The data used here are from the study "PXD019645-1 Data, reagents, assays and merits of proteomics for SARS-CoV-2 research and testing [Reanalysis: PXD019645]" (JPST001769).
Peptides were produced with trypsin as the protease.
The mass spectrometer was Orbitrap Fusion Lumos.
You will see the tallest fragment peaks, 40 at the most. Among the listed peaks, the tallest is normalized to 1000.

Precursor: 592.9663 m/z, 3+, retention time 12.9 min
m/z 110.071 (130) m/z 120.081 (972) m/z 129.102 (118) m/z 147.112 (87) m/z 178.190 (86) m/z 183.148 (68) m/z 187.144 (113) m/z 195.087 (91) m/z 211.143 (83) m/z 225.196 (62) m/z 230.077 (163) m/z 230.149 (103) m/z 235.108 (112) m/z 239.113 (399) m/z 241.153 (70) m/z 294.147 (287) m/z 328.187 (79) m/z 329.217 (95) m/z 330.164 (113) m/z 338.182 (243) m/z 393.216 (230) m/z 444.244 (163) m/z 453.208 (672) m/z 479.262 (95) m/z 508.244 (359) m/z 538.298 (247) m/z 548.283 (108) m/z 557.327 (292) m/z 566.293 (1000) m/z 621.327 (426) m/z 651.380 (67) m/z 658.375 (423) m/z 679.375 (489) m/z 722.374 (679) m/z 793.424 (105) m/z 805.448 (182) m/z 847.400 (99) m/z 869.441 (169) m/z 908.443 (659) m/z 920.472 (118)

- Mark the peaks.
  * 147.112 = y1 +K
* 294.147 = y2 +M[Oxidation]
* 393.216 = y3 +V
* 508.244 = y4 +D
* 621.327 = y5 +L
* 722.374 = y6 +T
* 869.441 = y7 +F
* 239.113 = b2 +TH
* 338.182 = b3 +V
* 453.208 = b4 +D
* 566.293 = b5 +I
* 679.375 = b6 +L
* 793.424 = b7 +N
* 908.443 = b8 +D
* 129.102 = y1-H2O
* 230.149 = y2-CH4SO
* 329.217 = y3-CH4SO
* 444.244 = y4-CH4SO
* 557.327 = y5-CH4SO
* 658.375 = y6-CH4SO
* 805.448 = y7-CH4SO
* 920.472 = y8-CH4SO
* 548.283 = b5-H2O
* 538.298 = a5
* 651.380 = a6
* 230.077 = ND internal
* 328.187 = VDI internal
* 330.164 = TLD internal
* 110.071 = imm(H)
* 120.081 = imm(F)

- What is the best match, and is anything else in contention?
  THVDILNDFTLDVM[Oxidation]K 99%

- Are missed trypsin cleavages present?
  None present.

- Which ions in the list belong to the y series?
  y1, y2, y3, y4, y5, y6 and y7.

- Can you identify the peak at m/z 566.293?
  That peak, m/z 566.293, is b5: the first 5 residues (THVDI), charge 1+.

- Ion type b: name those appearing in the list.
  b2, b3, b4, b5, b6, b7 and b8.